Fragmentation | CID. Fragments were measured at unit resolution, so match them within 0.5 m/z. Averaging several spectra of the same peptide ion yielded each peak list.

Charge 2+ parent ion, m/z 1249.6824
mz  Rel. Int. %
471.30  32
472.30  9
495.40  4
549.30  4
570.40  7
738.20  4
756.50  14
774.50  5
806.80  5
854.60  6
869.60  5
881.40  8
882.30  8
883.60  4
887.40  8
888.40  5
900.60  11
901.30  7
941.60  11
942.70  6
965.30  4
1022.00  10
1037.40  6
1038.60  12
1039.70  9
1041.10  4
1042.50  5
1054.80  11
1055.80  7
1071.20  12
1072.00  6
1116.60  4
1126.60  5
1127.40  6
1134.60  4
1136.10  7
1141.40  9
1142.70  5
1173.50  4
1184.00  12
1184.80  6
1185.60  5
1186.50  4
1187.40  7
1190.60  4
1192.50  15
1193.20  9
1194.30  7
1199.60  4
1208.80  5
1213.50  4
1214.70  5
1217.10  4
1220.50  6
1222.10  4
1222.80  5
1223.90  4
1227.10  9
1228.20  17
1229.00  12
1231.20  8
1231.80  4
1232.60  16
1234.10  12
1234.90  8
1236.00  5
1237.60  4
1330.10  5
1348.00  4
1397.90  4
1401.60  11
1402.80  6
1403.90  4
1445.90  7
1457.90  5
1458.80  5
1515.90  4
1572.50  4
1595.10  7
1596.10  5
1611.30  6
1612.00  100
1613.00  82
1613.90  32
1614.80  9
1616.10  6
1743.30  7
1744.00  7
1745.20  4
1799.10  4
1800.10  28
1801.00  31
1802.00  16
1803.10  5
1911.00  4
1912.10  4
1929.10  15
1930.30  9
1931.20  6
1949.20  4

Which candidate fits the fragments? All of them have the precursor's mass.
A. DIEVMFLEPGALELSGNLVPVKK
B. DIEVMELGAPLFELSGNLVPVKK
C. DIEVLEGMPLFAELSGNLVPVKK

Candidate C, DIEVLEGMPLFAELSGNLVPVKK. Ion matches (b and y): 13 for A, 16 for B and 20 for C.

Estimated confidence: 99%
Ion assignments: 471.30 y4, 854.60 y8, 941.60 y9, 1054.80 y10, 1184.00 y11, 1401.60 y13, 1612.00 y15, 1800.10 y17, 900.60 y17++, 1022.00 y19++, 1071.20 y20++, 1192.50 y22++, 756.50 b7, 887.40 b8, 869.60 b8-H2O, 1929.10 y18 or b18, 472.30 y4 isotope, 888.40 b8 isotope, 942.70 y9 isotope, 1055.80 y10 isotope, 1184.80 y11 isotope, 1613.00 y15 isotope, 1801.00 y17 isotope